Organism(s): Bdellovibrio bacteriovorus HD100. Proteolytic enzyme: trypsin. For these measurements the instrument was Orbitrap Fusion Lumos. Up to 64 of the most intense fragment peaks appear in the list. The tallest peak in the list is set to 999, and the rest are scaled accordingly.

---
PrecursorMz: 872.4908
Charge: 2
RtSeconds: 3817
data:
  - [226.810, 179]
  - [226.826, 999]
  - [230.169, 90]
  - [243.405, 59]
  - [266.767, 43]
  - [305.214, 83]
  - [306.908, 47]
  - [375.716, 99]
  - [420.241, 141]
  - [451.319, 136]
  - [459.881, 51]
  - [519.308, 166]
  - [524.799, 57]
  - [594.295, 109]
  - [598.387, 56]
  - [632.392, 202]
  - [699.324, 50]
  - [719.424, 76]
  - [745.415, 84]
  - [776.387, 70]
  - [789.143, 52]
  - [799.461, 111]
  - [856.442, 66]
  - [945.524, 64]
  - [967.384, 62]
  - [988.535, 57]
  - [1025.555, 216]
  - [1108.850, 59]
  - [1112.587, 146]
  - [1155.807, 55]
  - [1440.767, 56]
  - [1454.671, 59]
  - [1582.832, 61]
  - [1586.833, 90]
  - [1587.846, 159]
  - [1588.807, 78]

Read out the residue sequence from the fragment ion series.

The precursor sits at m/z 872.4908 with charge 2+, so the neutral mass is 1742.967 Da.

y series, reading in from the C-terminus, initial value water plus a proton (19.018):
y1 451.319: +432.301 = K(+304.21)
y2 598.387: +147.068 = F
y4 799.461: +201.074 = a gap that fits N + S (order open)
y6 1025.555: +226.094 = a gap that fits E + P (order open)
y7 1112.587: +87.032 = S
From the last y ion to the whole peptide (MH+): 631.39 = an unread stretch

We read the b series from the N-terminus, starting from a proton (1.007):
b1 420.241: +419.234 = D with the terminal +304.21
b2 519.308: +99.067 = V
b3 632.392: +113.084 = L/I
b4 719.424: +87.032 = S
b6 945.524: +226.100 = a gap that fits E + P (order open)

From these steps alone: [+304.2071]-DVLS[226.100][201.074]FK[+304.2071]. Each L may be isoleucine.

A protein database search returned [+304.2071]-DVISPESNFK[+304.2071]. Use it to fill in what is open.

- PE: calculated 226.095, observed 226.100
- SN: calculated 201.075, observed 201.074
Its calculated mass is 1742.970 Da, and the precursor gives 1742.967.

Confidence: confident
Identified fragments: 305.214 whole tag, 420.241 b1, 451.319 y1, 519.308 b2, 598.387 y2, 632.392 b3, 719.424 b4, 799.461 y4, 945.524 b6, 1025.555 y6, 1112.587 y7